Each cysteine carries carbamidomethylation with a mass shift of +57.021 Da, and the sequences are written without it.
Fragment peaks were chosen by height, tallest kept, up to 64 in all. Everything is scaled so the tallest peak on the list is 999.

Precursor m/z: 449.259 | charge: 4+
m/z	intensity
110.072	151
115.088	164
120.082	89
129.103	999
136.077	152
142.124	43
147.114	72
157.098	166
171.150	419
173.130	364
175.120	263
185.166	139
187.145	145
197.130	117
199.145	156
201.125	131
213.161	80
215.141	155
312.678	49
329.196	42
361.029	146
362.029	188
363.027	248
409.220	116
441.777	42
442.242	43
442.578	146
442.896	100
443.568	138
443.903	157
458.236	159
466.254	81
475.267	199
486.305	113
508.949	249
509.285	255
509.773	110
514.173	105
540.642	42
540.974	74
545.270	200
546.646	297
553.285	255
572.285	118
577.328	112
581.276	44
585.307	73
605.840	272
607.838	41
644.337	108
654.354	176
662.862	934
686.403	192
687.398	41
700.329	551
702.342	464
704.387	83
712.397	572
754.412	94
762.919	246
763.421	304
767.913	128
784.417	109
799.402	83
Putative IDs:
#1 GVLTVNGPRKQVSGPER	confident, 99%
Source protein: Alpha-crystallin B chain (CRYAB, P02511); Residues: 141-157; Observed mass: 1793.007 Da; Order not shown by the fragments: G1-V2, P8-Q11, G14-E16
Assigned peaks:
y1 +R: 175.120
y4 +GPE: 458.236
y5 +S: 545.270
y6 +V: 644.337
y10^2: 577.328
y11^2 +G: 605.840
y12^2 +N: 662.862
y12^3: 442.242
y13^2 +V: 712.397
y13^3: 475.267
y14^2 +T: 762.919
y14^3: 508.949
y15^3 +L: 546.646
b2 +GV: 157.098
b16^3: 540.642
y12-NH3^2: 654.354
y14-NH3^2: 754.412
a2: 129.103
TV-CO internal: 173.130
VL-CO internal: 185.166
LT-CO internal: 187.145
LT-H2O internal: 197.130
TV internal: 201.125
VL internal: 213.161
LT internal: 215.141
y14^3 13C: 509.285
b16^3 13C: 540.974
y14^2 13C: 763.421

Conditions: Sample: Homo sapiens. Fragmentation used: HCD.